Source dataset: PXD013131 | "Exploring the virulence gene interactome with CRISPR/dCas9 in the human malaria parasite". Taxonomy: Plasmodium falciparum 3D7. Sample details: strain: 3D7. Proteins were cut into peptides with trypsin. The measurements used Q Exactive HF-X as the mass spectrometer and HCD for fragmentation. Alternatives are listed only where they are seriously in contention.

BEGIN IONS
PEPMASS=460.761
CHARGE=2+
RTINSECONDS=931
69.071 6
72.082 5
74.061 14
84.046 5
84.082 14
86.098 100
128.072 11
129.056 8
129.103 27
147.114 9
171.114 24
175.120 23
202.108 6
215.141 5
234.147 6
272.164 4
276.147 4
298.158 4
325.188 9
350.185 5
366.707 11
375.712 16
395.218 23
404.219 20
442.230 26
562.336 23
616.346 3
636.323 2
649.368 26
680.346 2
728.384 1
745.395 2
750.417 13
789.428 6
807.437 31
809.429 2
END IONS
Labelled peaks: 175.120: y1 +R; 562.336: y5; 649.368: y6 +S; 325.188: y6^2; 750.417: y7 +T; 375.712: y7^2; 807.437: y8 +G; 404.219: y8^2; 171.114: b2 +IG; 272.164: b3 +T; 366.707: y7-H2O^2; 789.428: y8-H2O; 395.218: y8-H2O^2; 74.061: imm. T; 84.082: imm. K-NH3; 86.098: imm. L/I
Leading candidate: IGTSASTKR, very likely, 95%
PTMs: none | Calculated mass: 919.5087 Da | Matched intensity: 72% | Cleavages seen: 5 of 8 | Order not fixed by the main ion series: A5-K8